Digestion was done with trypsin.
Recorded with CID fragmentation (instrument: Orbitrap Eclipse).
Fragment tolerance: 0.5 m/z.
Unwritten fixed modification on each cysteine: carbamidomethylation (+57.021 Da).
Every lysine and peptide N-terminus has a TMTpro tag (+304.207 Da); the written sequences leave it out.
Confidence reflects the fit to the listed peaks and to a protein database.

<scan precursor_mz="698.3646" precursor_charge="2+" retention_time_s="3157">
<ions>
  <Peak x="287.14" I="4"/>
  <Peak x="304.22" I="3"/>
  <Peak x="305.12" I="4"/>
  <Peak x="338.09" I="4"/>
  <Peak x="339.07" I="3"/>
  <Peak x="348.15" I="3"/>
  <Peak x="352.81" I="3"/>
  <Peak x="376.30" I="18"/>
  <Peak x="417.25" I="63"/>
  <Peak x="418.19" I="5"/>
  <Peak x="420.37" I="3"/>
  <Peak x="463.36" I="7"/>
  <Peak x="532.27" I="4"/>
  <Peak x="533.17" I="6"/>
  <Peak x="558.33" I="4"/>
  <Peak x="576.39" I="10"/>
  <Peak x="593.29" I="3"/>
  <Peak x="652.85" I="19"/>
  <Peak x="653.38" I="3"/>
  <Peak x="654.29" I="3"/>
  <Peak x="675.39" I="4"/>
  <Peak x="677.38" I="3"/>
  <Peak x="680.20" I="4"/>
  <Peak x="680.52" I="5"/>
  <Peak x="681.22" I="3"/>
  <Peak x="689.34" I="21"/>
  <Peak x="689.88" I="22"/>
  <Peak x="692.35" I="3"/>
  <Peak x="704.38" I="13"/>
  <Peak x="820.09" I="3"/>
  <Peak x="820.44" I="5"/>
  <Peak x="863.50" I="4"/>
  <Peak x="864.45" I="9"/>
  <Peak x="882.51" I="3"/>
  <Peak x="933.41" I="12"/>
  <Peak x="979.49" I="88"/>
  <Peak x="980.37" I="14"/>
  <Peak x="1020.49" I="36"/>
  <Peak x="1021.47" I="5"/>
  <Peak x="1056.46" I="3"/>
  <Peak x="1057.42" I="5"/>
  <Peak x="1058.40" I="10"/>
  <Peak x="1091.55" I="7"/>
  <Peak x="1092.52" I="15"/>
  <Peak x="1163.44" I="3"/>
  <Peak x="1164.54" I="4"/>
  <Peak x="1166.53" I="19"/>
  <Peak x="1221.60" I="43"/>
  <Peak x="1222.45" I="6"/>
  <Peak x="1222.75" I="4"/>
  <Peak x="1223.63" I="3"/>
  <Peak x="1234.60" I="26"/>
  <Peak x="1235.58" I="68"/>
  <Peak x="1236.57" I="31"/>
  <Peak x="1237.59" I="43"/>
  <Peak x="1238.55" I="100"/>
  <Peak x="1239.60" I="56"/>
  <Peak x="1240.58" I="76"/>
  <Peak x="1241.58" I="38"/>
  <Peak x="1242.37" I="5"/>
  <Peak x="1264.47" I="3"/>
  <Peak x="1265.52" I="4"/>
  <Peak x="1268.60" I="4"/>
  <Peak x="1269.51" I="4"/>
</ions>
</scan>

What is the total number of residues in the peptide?
It has 9 residues.

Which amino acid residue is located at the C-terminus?
Residue: arginine (R).

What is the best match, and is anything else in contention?
ASLQCDLER (confidence 99%)

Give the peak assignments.
979.49 b(6) | 417.25 y(3) | 1221.60 b(8) | 1020.49 y(8) | 689.34 precursor-H2O²⁺ | 376.30 b(1) | 1092.52 b(7) | 980.37 b(6) iso1 | 704.38 b(4) | 933.41 y(7) | 576.39 b(3) | 864.45 b(5) | 463.36 b(2) | 1222.45 b(8) iso1 | 1021.47 y(8) iso1 | 418.19 y(3) iso1 | 820.44 y(6) | 558.33 b(3)-H2O | 287.14 y(2)-NH3 | 532.27 y(4) | 304.22 y(2) | 692.35 y(5)

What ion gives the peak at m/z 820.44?
Identity of m/z 820.44: y(6) - the last 6 residues (QCDLER), charge 1+.

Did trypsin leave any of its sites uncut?
No, none.

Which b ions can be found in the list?
b1, b2, b3, b4, b5, b6, b7 and b8.

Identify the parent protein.
Phosphoenolpyruvate carboxylase (ppc, A0A291Q9V6), residues 305 to 313.